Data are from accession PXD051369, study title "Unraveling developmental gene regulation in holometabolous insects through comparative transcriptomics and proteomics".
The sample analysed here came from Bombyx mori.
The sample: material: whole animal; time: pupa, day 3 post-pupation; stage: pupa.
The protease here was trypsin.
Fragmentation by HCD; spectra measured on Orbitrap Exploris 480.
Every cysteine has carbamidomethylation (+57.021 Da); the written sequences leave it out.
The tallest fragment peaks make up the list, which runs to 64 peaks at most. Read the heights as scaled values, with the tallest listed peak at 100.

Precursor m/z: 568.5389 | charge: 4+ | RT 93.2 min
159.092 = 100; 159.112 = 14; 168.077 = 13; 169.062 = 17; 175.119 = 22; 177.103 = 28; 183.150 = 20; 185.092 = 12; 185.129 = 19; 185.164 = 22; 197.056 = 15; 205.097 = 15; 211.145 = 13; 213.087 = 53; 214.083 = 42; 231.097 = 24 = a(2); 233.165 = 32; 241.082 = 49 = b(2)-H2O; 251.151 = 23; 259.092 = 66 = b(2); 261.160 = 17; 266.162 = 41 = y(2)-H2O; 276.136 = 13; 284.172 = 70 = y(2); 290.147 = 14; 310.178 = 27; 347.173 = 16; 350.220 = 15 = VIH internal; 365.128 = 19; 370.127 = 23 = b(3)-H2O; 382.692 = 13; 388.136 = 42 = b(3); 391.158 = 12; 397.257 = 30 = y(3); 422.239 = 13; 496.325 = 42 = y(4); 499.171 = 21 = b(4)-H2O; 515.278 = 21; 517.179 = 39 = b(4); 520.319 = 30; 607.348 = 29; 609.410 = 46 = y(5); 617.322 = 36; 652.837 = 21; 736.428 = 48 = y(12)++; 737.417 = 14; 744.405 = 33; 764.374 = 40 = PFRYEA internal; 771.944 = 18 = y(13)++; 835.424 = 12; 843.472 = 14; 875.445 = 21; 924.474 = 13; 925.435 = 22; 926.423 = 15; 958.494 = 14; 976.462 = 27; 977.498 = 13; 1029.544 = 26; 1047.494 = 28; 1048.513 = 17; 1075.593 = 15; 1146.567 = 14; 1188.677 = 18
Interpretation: (+42.01)-TDEEPDAPFRYEAVIVIHK
Probability correct: 0.85
Modifications: acetylation on the N-terminus
Chemical formula: C103H155N25O33
Intensity explained: 37%
Cleavages seen: 9 of 18
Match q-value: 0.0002
From protein: Transferrin (692564, O97158)
Location: 98-116
Neutral mass: 2270.126 Da